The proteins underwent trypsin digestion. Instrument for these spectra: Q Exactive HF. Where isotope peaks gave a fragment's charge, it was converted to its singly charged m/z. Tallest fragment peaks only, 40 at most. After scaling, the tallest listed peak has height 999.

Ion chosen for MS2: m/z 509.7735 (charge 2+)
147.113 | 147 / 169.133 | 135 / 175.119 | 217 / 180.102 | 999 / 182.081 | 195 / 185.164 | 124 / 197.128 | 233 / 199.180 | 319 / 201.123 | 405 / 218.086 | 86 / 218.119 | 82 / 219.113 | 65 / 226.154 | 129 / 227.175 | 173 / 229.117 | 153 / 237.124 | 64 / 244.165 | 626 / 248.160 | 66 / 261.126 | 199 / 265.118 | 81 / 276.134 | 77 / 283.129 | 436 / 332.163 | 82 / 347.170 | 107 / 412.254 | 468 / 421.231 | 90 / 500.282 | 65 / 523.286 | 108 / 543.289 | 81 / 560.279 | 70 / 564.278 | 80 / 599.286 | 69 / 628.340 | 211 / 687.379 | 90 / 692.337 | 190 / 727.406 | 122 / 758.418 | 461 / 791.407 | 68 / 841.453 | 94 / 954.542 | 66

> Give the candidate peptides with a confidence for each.
LM(ox)AFQPAPK
How sure: confident

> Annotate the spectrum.
244.17 -> y2; 412.25 -> y4; 758.42 -> y7; 197.13 -> b2-CH4SO; 261.13 -> b2; 147.11 -> y1; 226.15 -> y2-H2O; 523.29 -> y5-NH3; 347.17 -> int. AFQ; 841.45 -> y8-CH4SO; 687.38 -> y6; 332.16 -> b3; 543.29 -> b5-CH4SO

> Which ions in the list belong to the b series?
b2 and b3.

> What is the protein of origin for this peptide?
Pyrroline-5-carboxylate reductase 2 (PYCR2, Q96C36), residues 108 to 116.

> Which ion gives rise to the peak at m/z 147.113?
The peak at m/z 147.113 comes from y1, that is, the last residue (K), charge 1+.

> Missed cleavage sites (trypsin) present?
None present.